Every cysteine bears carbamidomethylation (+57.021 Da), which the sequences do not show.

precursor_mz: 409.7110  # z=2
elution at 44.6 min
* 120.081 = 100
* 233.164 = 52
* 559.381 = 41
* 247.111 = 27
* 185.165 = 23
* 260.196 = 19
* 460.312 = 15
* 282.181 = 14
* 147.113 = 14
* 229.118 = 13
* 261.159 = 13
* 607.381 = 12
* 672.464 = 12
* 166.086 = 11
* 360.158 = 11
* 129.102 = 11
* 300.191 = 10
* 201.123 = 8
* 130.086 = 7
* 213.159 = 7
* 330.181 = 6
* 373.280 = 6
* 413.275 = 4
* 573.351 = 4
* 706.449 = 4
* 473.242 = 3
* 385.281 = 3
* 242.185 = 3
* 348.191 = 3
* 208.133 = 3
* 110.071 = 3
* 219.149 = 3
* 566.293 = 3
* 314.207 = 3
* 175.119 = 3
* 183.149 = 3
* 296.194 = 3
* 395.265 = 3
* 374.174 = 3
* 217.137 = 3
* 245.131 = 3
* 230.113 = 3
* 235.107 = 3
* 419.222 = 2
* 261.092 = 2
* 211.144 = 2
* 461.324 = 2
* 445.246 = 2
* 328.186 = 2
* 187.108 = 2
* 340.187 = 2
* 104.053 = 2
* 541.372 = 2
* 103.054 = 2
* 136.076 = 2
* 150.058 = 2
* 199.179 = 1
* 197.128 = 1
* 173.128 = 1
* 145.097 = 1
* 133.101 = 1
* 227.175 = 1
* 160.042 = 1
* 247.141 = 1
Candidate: VEMIVPM
Confidence in the match: 0.55
Precursor neutral mass: 817.407 Da
Annotation: 247.11 is y_2, 229.12 is b_2, 360.16 is b_3, 201.12 is a_2, 473.24 is b_4, 445.25 is a_4, 104.05 is imm(M), 150.06 is y_1

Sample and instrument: The sample derives from Arabidopsis thaliana. Conditions of this sample: material: anthers; time: flower stage 12-15; genotype: wild type; extract: anti-FLAG immunoprecipitation. Proteins were proteolysed with trypsin. Spectra from LTQ, fragmentation method HCD.